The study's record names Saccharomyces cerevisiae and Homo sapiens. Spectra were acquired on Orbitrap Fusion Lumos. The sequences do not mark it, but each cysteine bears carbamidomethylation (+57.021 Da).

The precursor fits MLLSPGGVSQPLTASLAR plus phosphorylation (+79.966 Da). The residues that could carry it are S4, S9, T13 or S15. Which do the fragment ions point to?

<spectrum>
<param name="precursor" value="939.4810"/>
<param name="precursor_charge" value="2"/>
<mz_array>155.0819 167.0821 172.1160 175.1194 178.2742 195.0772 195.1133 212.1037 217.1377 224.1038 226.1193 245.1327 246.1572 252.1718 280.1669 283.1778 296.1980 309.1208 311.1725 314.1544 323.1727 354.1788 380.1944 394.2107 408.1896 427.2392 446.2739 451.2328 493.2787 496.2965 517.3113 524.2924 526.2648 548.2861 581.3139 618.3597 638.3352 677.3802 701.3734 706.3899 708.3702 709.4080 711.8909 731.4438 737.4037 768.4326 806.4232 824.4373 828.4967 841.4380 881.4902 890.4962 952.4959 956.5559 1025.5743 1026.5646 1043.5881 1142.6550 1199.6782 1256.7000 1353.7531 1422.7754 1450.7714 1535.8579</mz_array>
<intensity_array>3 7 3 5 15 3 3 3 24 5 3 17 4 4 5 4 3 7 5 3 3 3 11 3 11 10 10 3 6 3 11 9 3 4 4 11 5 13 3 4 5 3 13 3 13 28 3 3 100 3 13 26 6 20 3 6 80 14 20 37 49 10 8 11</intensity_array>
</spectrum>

The evidence from y10 at 1043.5881, y13 at 1256.7000 and y14 at 1353.7531 fits S4 and not S9. The observation of y8 at 828.4967, y10 at 1043.5881 and y14 at 1353.7531 is consistent with S4 and inconsistent with T13. The evidence from y8 at 828.4967, y10 at 1043.5881 and y14 at 1353.7531 fits S4 and not S15. Answer: S4 (MLLS(ph)PGGVSQPLTASLAR).

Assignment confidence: almost certain, 99%
Ions assigned: y8 at 828.4967; y10 at 1043.5881; y14 at 1353.7531; y13 at 1256.7000; y16-98^2 at 768.4326; parent-98^2 at 890.4962; a2 at 217.1377; y9 at 956.5559; y12 at 1199.6782; b2 at 245.1327; y11 at 1142.6550; y15-98^2 at 711.8909; b8-98 at 737.4037; y14^2 at 677.3802; y5 at 517.3113; y6 at 618.3597; y16-98 at 1535.8579; y15-98 at 1422.7754; b4-98 at 427.2392; y4 at 446.2739; b5-98 at 524.2924; y10-17 at 1026.5646; b10-98 at 952.4959; y1 at 175.1194; b7-98 at 638.3352; internal PGGV at 311.1725; b6-98 at 581.3139; y2 at 246.1572; internal QP at 226.1193; y7 at 731.4438; internal PGG at 212.1037; y10-18 at 1025.5743; internal PGGVSQ at 526.2648; internal PG at 155.0819; b9-98 at 824.4373